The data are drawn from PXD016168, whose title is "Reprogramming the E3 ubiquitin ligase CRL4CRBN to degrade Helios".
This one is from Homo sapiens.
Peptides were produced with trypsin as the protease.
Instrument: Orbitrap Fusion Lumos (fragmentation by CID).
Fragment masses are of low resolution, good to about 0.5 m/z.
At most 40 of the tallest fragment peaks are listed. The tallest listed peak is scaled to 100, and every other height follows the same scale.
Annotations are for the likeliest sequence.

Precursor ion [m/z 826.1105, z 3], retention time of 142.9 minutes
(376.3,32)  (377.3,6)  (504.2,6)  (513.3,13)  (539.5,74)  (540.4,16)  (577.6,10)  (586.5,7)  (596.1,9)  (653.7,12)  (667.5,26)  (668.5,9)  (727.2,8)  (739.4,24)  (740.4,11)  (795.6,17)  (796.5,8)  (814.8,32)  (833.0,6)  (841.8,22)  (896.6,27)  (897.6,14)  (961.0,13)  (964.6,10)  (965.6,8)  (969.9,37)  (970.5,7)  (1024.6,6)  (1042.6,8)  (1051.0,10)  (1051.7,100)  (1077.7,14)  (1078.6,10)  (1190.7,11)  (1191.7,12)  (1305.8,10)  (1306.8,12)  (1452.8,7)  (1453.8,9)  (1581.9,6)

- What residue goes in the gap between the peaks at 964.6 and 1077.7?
  That is a gap of 113.1, so it matches leucine or isoleucine (L/I) (residue mass 113.1).

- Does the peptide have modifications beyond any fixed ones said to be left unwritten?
  Reportable modification: yes; a TMT 6/10/11-plex tag on the N-terminus and a TMT 6/10/11-plex tag on K17.

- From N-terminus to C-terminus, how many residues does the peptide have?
  Its length is 17 residues.

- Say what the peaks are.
  y2 or b8 2+ (539.5) | b15 2+ (969.9) | y1 (376.3) | y5 (896.6) | y3 (667.5) | b5 (739.4) | b13 2+ (841.8) | y4 (795.6) | b8 (1077.7) | y5 13C (897.6) | b3 (513.3) | b10 2+ (653.7) | b9 (1190.7) | b5 13C (740.4) | b8 13C (1078.6) | b7 (964.6) | b16 2+ (1051.0) | b10 (1305.8) | y3 13C (668.5) | b9 2+ (596.1) | b11 2+ (727.2) | y4 13C (796.5) | y7 2+ (586.5) | b11 (1452.8) | y6 (1024.6) | y1 13C (377.3)

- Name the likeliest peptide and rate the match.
  (tmt)-PGEPEPQILDFQTQQYK(tmt) (confidence 99%)

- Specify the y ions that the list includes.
  y1, y3, y4, y5, y6 and y7.

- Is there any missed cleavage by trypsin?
  Missed cleavages: none.